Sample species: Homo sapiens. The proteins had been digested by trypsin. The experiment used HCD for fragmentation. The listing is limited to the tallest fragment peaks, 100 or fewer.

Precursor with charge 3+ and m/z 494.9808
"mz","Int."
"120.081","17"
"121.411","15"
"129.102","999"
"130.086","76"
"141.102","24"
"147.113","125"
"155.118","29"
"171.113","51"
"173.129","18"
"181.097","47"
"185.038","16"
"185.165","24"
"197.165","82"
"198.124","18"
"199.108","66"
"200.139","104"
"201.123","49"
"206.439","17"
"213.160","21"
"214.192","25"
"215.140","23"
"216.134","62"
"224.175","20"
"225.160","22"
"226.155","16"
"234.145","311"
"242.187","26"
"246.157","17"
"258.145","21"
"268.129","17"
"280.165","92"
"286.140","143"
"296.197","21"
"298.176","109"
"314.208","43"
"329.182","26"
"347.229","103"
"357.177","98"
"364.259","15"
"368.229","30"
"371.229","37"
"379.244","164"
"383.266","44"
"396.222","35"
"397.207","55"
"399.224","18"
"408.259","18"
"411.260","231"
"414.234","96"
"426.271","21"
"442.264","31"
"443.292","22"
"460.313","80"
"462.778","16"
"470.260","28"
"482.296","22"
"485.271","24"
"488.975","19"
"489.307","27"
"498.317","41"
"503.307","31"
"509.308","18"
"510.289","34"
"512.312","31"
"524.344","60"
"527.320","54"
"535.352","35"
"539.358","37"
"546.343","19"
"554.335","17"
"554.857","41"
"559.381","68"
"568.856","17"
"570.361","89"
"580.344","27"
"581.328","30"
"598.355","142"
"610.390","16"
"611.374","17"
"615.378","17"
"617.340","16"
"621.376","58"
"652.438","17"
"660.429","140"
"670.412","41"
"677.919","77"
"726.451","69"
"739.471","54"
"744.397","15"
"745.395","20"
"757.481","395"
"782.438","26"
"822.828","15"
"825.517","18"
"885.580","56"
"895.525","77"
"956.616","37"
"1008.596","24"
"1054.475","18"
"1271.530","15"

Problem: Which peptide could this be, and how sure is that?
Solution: KLGN[Deamidated]LAKPTVIISK, probability 0.99

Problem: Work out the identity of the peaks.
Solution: 129.102: y(1)-H2O, 757.481: y(7), 234.145: y(2), 411.260: int PTVI, 379.244: y(7)²⁺, 286.140: int LGN[Deamidated], 598.355: b(6), 660.429: y(6), 147.113: y(1), 298.176: int PTV, 200.139: int AK, 347.229: y(3), 357.177: int GN[Deamidated]LA, 414.234: b(4), 280.165: int PTV-H2O, 570.361: a(6), 460.313: y(4), 677.919: y(13)²⁺, 130.086: y(1)-NH3, 726.451: b(7), 559.381: y(5), 199.108: b(4)-NH3²⁺, 216.134: y(2)-H2O, 524.344: int PTVII, 621.376: y(12)²⁺, 885.580: y(8), 397.207: b(4)-NH3, 739.471: y(7)-H2O, 527.320: b(5), 171.113: int LG, 201.123: int TV, 314.208: int TVI, 956.616: y(9), 535.352: y(10)²⁺, 396.222: b(4)-H2O, 510.289: b(5)-NH3, 503.307: b(10)-H2O²⁺, 512.312: b(10)²⁺, 581.328: b(6)-NH3, 489.307: precursor-NH3³⁺, 580.344: b(6)-H2O, 242.187: b(2), 214.192: a(2), 185.165: int VI-CO, 141.102: b(3)-H2O²⁺, 225.160: b(2)-NH3, 443.292: y(8)²⁺, 426.271: int KPTV, 213.160: int VI, 296.197: int TVI-H2O, 224.175: b(2)-H2O, 488.975: precursor-H2O³⁺, 509.308: b(5)-H2O, 399.224: int LGN[Deamidated]L, 173.129: int TV-CO, 568.856: b(11)²⁺, 611.374: int PTVIIS, 462.778: b(9)²⁺, 226.155: int KP

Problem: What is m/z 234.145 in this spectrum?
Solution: The ion observed at m/z 234.145 is y(2). It represents the last 2 residues (SK), charge 1+.

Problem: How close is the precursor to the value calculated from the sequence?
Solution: A theoretical m/z of 494.9800 puts the error at +1.7 ppm.

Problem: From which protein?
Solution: Myelin P2 protein (PMP2, P02689), residues 32 to 45.